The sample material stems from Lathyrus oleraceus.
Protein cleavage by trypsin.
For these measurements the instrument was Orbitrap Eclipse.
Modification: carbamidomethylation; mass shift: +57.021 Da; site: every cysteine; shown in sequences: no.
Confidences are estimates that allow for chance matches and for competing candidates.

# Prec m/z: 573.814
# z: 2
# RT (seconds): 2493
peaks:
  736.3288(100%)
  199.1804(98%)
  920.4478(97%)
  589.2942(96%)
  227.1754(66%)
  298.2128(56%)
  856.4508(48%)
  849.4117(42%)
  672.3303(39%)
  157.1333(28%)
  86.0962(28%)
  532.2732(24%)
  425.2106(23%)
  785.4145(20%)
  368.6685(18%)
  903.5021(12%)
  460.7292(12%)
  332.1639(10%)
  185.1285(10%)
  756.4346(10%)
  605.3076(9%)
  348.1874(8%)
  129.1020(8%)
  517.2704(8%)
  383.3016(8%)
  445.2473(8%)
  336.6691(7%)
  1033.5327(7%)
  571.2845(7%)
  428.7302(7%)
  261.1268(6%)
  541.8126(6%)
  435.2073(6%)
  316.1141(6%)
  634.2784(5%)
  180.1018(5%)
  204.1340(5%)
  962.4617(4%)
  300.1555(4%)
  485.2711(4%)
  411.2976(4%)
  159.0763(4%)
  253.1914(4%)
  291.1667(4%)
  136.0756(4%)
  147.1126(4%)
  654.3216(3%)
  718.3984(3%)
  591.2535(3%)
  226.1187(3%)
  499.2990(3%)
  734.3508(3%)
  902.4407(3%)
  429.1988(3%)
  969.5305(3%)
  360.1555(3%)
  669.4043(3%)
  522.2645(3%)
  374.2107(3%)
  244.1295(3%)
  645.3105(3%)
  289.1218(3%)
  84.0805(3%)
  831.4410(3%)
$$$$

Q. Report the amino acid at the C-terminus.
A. K = lysine.

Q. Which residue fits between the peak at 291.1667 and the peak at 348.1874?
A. The match is glycine (G): gap 57.0207, residue mass 57.0215.

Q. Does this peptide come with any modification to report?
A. Yes. Reportable: oxidation on M5.

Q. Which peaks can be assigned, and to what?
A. K-NH3 immonium 84.0805, L/I immonium 86.0962, y1-H2O 129.1020, y1 147.1126, internal LA-CO 157.1333, internal LA 185.1285, a2 199.1804, y2 204.1340, b2 227.1754, internal IM(ox) 261.1268, y3 291.1667, b3 298.2128, internal AIM(ox) 332.1639, y8-CH4SO++ 336.6691, y4 348.1874, y8-NH3++ 360.1555, y8++ 368.6685, a4 383.3016, b4 411.2976, y9++ 425.2106, y10-CH4SO++ 428.7302, internal LAIM(ox) 445.2473, y10++ 460.7292, y11-CH4SO++ 485.2711, y11++ 517.2704, y6 532.2732, precursor-CH4SO++ 541.8126, y7-H2O 571.2845, y7 589.2942, y8-CH4SO 672.3303, y8 736.3288, y9-CH4SO 785.4145, y9 849.4117, y10-CH4SO 856.4508, y10-H2O 902.4407, y10 920.4478, y11-CH4SO 969.5305, y11 1033.5327

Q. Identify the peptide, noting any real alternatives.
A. LLAIM(ox)GPSGSGK
Confidence in the match: near certain

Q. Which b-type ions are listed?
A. b2, b3 and b4.

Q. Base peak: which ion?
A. That peak, m/z 736.3288, is y8: the last 8 residues (MGPSGSGK), charge 1+.

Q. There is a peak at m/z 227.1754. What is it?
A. The peak at m/z 227.1754 is assigned to b2, which represents the first 2 residues (LL), charge 1+.